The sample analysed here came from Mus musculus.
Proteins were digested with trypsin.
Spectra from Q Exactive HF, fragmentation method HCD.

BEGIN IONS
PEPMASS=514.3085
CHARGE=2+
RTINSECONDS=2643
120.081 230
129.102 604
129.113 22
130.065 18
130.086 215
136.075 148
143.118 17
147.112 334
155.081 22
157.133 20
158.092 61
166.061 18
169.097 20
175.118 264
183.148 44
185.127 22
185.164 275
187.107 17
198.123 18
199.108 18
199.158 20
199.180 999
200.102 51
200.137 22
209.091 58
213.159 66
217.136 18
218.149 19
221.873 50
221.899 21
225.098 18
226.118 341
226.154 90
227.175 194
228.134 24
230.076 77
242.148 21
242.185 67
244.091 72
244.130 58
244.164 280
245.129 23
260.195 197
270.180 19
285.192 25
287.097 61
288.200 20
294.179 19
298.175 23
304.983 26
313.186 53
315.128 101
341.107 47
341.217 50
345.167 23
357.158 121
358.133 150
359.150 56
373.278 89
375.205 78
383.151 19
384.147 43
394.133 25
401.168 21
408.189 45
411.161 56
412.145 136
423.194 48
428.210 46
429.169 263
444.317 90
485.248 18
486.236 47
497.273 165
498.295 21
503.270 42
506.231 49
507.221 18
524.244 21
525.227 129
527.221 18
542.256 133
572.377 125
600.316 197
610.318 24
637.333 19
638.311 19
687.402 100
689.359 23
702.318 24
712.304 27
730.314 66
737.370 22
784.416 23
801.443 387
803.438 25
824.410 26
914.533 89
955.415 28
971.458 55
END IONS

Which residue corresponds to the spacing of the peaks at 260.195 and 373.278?
The observed gap, 113.083, agrees with the residue mass of leucine or isoleucine (L/I), 113.084.

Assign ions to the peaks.
129.102 = y1-18, 130.086 = y1-17, 147.112 = y1, 199.180 = a2, 200.102 = GAA internal, 227.175 = b2, 242.185 = y2-18, 244.091 = DGA internal, 260.195 = y2, 287.097 = NDG internal, 313.186 = GAAI internal, 315.128 = DGAA internal, 341.217 = b3, 358.133 = NDGA internal, 373.278 = y3, 444.317 = y4, 572.377 = y6, 637.333 = b7-18, 638.311 = b7-17, 687.402 = y7, 784.416 = y8-17, 801.443 = y8, 914.533 = y9

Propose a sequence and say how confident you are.
IINDGAAILK
P(correct): 99%

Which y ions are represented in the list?
y1, y2, y3, y4, y6, y7, y8 and y9.

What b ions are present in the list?
b2 and b3.

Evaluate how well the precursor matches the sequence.
The calculated m/z equals 514.3109; accordingly, the error equals -4.8 ppm.